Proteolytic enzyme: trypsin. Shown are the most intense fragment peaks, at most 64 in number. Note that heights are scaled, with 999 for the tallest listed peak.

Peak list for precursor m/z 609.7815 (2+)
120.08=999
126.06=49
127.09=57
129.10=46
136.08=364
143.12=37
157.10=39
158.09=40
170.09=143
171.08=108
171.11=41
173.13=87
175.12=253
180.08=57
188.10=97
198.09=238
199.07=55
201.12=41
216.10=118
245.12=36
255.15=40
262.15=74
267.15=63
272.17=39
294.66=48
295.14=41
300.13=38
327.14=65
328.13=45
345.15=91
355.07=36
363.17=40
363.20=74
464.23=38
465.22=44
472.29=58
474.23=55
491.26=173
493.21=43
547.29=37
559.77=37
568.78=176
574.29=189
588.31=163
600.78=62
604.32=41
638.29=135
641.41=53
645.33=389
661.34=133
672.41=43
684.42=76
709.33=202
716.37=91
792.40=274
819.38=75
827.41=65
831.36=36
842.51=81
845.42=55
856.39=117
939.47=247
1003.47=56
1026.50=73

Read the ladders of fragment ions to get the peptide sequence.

Neutral mass 1217.548 Da (precursor m/z 609.7815, 2+).

In the y series, reading runs from the C-terminus and begins at water plus a proton (19.018):
y1 175.12: +156.10 = R
y2 262.15: +87.03 = S
y3 363.20: +101.05 = T
y4 491.26: +128.06 = Q
y5 638.29: +147.03 = M(+15.99)
y6 709.33: +71.04 = A
y7 856.39: +147.06 = F
y8 1003.47: +147.08 = F
From the last y ion up to MH+: 215.09 = a gap that could be N + T, or Q + S

For the b series, read from the N-terminus and start from a proton (1.007):
b2 216.10: +215.09 = a gap that could be N + T, or Q + S
b3 363.17: +147.07 = F

The steps fix <215.09>FFAM[Oxidation]QTSR, where a mass stands for residues that they leave open.

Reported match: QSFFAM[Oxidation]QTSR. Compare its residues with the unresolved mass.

Gap 215.09 -> QS (215.091)
The peptide's calculated mass is 1217.550 Da.

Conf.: very strong, 99%
Labelled peaks: 175.12 (y(1)) | 262.15 (y(2)) | 363.20 (y(3)) | 491.26 (y(4)) | 638.29 (y(5)) | 709.33 (y(6)) | 856.39 (y(7)) | 1003.47 (y(8)) | 216.10 (b(2)) | 363.17 (b(3)) | 158.09 (y(1)-NH3) | 245.12 (y(2)-NH3) | 474.23 (y(4)-NH3) | 574.29 (y(5)-CH4SO) | 645.33 (y(6)-CH4SO) | 792.40 (y(7)-CH4SO) | 939.47 (y(8)-CH4SO) | 1026.50 (y(9)-CH4SO) | 198.09 (b(2)-H2O) | 199.07 (b(2)-NH3) | 345.15 (b(3)-H2O) | 493.21 (b(4)-NH3) | 188.10 (a(2)) | 600.78 (parent-H2O²⁺) | 120.08 (Imm-F)